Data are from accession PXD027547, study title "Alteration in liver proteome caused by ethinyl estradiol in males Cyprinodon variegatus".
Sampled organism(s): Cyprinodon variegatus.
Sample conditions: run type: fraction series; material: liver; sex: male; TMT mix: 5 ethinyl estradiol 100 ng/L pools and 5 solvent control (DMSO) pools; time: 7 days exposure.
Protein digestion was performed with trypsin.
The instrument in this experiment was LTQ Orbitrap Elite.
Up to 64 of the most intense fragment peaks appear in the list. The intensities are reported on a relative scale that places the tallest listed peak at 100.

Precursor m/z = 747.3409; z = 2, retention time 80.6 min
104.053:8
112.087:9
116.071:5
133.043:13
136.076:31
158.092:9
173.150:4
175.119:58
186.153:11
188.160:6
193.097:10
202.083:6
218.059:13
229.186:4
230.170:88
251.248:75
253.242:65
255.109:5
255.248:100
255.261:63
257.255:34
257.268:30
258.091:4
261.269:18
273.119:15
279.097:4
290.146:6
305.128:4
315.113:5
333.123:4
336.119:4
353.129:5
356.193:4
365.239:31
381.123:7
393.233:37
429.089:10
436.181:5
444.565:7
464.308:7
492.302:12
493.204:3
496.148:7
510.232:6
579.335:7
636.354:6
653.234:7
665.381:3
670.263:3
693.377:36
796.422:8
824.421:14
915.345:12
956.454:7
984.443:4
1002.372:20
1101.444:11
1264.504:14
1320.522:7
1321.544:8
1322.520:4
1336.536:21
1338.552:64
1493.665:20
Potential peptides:
#1 [+229.1629]-YVSGGMC[+57.0215]GYDR	99%
Share of listed intensity explained: 46% | Organism: Cyprinodon variegatus | Neutral mass: 1492.667 Da | Cleavage: one end was not made by the enzyme | Order taken from the database: G8-Y9
Labelled peaks:
104.053 imm M
112.087 imm R-NH3
133.043 imm C(cam)
136.076 imm Y
158.092 y1-NH3
175.119 y1
202.083 internal-SGG
230.170 tag ion
273.119 y2-NH3
290.146 y2
333.123 internal-SGGM
336.119 internal-GYD
365.239 a1
381.123 internal-C[+57.0215]GY
393.233 b1
436.181 y3-NH3
464.308 a2
492.302 b2
493.204 y4-NH3
496.148 internal-C[+57.0215]GYD
510.232 y4
579.335 b3
636.354 b4
653.234 y5-NH3
665.381 a5
670.263 y5
693.377 b5
796.422 a6
824.421 b6
915.345 y8
956.454 a7
984.443 b7
1002.372 y9
1101.444 y10
1493.665 precursor